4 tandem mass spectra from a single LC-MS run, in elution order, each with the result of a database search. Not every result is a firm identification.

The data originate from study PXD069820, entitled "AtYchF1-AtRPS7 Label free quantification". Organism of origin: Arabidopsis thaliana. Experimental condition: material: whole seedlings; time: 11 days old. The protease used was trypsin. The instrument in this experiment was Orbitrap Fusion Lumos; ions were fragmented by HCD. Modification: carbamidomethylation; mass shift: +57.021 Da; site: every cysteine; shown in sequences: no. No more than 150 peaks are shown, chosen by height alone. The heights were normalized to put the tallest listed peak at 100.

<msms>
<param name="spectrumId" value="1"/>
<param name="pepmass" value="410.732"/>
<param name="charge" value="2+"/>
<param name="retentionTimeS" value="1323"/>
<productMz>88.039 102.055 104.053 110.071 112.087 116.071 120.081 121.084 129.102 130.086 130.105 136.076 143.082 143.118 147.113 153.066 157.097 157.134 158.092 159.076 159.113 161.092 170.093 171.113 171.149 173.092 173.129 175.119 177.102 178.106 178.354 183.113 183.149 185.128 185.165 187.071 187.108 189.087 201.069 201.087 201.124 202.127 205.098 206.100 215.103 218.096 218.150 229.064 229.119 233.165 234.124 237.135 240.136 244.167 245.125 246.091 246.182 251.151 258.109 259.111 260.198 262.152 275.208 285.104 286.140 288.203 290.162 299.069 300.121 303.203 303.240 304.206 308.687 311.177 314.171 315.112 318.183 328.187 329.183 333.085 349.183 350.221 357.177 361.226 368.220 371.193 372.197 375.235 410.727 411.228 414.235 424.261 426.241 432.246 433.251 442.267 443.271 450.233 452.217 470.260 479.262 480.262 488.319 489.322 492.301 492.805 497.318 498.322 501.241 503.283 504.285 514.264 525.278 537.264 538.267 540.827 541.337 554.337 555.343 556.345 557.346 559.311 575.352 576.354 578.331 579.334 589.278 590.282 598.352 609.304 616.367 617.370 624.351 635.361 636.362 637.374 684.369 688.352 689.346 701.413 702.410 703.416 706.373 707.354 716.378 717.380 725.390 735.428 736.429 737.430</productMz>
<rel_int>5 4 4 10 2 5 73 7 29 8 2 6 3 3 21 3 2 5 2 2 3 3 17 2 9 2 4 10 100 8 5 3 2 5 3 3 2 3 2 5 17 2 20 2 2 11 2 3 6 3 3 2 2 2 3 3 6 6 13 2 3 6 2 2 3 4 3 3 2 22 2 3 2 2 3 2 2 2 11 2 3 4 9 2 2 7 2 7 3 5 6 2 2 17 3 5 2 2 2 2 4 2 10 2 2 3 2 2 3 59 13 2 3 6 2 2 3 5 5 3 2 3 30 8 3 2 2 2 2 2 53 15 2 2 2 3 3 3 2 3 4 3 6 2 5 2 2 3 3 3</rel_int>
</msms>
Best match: GFIAEGVK (0.99)
Explained intensity: 55%; Bonds covered: 6 of 7; Order not shown by the fragments: G1-F2
Marked peaks:
mz,ion
177.102,a2
120.081,imm F
503.283,y5
616.367,y6
129.102,y1-H2O
303.203,y3
147.113,y1
205.098,b2
432.246,y4
617.370,y6 isotope
258.109,int AEG
504.285,y5 isotope
357.177,int AEGV
178.106,a2 isotope
130.086,y1-NH3
121.084,imm F isotope
371.193,int IAEG
414.235,y4-H2O
246.182,y2
185.128,int IA
157.134,int IA-CO
201.087,int AE
102.055,imm E
314.171,int IAE
187.071,int EG
433.251,y4 isotope
286.140,int EGV
304.206,y3 isotope
173.092,int AE-CO
318.183,b3
159.076,int EG-CO
130.105,y1-H2O isotope
308.687,y6++
206.100,b2 isotope
157.097,int GV
598.352,y6-H2O
259.111,int AEG isotope
372.197,int IAEG isotope

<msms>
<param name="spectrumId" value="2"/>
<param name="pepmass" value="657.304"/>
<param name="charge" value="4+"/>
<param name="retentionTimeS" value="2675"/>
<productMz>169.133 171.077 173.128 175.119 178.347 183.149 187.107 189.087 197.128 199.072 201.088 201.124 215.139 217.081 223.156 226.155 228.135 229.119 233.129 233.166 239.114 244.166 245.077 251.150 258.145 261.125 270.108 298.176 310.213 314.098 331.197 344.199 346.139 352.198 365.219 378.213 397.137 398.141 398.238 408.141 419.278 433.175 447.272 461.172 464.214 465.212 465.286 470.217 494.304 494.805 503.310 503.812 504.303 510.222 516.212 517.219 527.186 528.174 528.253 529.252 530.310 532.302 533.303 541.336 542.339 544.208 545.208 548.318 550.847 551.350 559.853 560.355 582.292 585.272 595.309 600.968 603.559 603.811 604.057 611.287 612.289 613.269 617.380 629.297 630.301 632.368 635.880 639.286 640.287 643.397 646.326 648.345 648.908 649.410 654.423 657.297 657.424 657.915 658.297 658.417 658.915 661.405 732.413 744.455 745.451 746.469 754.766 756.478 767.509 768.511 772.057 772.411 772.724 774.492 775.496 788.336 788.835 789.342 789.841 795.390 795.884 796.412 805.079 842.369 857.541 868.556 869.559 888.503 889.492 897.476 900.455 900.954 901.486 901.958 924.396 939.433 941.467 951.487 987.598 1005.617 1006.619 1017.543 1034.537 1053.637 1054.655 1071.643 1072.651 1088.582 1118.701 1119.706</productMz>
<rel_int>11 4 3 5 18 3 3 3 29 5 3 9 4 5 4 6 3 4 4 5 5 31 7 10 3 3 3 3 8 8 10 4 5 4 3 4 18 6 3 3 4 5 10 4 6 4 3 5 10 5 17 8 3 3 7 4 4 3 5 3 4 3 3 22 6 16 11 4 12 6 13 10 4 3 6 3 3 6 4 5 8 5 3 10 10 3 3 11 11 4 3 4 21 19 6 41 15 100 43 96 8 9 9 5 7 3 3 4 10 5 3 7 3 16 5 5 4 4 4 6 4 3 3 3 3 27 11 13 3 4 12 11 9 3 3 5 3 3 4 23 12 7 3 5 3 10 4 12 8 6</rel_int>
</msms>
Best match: unassigned

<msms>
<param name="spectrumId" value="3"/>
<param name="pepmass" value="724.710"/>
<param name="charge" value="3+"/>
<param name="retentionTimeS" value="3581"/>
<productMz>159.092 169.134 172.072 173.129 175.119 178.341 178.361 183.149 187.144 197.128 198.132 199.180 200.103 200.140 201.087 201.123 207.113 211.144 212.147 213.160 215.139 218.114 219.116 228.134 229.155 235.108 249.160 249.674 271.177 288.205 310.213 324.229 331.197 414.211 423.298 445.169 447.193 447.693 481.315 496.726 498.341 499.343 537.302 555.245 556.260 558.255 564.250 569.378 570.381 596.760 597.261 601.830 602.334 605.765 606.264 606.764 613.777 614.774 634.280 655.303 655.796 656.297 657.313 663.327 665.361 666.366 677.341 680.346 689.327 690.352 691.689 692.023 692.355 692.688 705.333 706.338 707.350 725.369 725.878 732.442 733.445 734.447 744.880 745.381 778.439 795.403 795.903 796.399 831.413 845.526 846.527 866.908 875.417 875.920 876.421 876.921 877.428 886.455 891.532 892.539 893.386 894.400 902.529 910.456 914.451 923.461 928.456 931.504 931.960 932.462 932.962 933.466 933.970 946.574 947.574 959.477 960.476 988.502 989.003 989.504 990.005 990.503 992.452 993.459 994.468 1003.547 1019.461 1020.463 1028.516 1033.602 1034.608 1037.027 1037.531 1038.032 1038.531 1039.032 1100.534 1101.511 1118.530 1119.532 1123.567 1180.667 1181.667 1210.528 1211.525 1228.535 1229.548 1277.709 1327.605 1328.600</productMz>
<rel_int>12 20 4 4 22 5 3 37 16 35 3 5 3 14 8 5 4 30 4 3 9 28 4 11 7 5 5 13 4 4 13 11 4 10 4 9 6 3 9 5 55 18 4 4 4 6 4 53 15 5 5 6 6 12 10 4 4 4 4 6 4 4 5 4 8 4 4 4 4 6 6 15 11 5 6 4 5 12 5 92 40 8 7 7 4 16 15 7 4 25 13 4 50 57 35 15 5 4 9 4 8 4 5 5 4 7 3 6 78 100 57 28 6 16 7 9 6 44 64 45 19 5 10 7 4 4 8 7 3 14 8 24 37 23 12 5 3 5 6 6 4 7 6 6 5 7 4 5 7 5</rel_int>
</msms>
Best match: VPIICTGNDFSTLYAPLIR plus a sodium ion in place of a proton (+21.982 Da), site not determined (0.90)
Marked peaks:
mz,ion
932.462,y16++ isotope
732.442,y6
931.960,y16++
989.003,y17++ isotope
932.962,y16++ 2nd isotope
875.920,y15++ isotope
498.341,y4
569.378,y5
875.417,y15++
989.504,y17++ 2nd isotope
988.502,y17++
733.445,y6 isotope
1037.531,y18++ isotope
183.149,int PI-CO
197.128,b2
876.421,y15++ 2nd isotope
211.144,int PI
933.466,y16++ 3rd isotope
845.526,y7
1037.027,y18++
1038.032,y18++ 2nd isotope
175.119,y1
169.134,a2
990.005,y17++ 3rd isotope
499.343,y4 isotope
187.144,int TL-CO
795.403,y14++
946.574,y8
570.381,y5 isotope
795.903,y14++ isotope
876.921,y15++ 3rd isotope
1033.602,y9
846.527,y7 isotope
310.213,b3
249.674,y4++
1038.531,y18++ 3rd isotope
324.229,int PII
992.452,b9
215.139,int TL
481.315,y4-NH3
734.447,y6 2nd isotope
1034.608,y9 isotope
796.399,y14++ 2nd isotope
1327.605,b12
993.459,b9 isotope
1180.667,y10
744.880,y13++
745.381,y13++ isotope
947.574,y8 isotope
691.689,y18+++
1181.667,y10 isotope
235.108,int FS
1328.600,b12 isotope
423.298,b4
207.113,int FS-CO
271.177,y2-NH3
994.468,b9 2nd isotope
866.908,y15-NH3++
212.147,int PI isotope
172.072,int GN
288.205,y2
1028.516,y18-NH3++
198.132,b2 isotope

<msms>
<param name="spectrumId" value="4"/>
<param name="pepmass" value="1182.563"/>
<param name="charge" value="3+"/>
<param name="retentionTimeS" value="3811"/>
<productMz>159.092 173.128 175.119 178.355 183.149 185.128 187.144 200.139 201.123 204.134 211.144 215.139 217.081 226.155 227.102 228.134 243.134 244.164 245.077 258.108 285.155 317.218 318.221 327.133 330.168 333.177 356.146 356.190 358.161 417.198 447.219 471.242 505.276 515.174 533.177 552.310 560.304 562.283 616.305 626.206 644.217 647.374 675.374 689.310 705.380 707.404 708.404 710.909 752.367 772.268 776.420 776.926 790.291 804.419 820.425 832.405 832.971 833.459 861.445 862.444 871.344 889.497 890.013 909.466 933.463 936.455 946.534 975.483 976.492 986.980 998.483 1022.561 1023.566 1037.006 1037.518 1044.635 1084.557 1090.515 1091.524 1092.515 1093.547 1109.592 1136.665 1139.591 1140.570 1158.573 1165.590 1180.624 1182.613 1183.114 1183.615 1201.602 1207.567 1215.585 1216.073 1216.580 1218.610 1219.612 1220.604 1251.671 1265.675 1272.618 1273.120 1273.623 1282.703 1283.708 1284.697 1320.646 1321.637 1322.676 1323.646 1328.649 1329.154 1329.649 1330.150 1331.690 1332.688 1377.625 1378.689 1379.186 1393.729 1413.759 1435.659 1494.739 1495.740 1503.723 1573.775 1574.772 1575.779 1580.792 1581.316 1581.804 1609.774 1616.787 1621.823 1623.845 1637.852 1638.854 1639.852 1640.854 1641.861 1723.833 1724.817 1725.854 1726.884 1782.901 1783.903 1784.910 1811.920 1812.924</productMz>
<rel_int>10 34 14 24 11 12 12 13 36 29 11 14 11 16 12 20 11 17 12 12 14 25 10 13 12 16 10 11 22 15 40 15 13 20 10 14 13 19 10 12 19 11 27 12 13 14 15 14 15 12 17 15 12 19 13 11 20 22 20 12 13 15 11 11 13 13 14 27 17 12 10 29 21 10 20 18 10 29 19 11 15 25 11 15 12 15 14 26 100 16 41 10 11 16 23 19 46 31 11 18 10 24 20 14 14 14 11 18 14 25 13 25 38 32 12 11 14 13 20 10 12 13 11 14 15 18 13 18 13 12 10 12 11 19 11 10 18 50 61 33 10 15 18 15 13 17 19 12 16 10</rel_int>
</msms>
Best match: DSGDGTEQVLLDELTTFNDYIKDNGPFINGEK selected as M+1 (0.85)
Explained intensity: 25%; Bonds covered: 18 of 31; Order not shown by the fragments: D1-T6, E7-Q8, D12-E13, T15-F17, P26-F27, G30-K32
Marked peaks:
mz,ion
1218.610,y11
447.219,y4
1329.154,y23++ isotope
1329.649,y23++ 2nd isotope
1219.612,y11 isotope
1090.515,y10
975.483,y9
1328.649,y23++
358.161,int LDE
515.174,b6-H2O
861.445,y8
644.217,b7-H2O
804.419,y7
1091.524,y10 isotope
976.492,y9 isotope
1215.585,y21++
333.177,y3
1723.833,y15
471.242,int LLDE
1093.547,y19++
1495.740,y13 isotope
1494.739,y13
285.155,int ING
1332.688,y12 isotope
871.344,b9-H2O
560.304,y5
1330.150,y23++ 3rd isotope
862.444,y8 isotope
772.268,b8-H2O
790.291,b8
1609.774,y14
1331.690,y12
1201.602,y11-NH3
1037.006,y18++
533.177,b6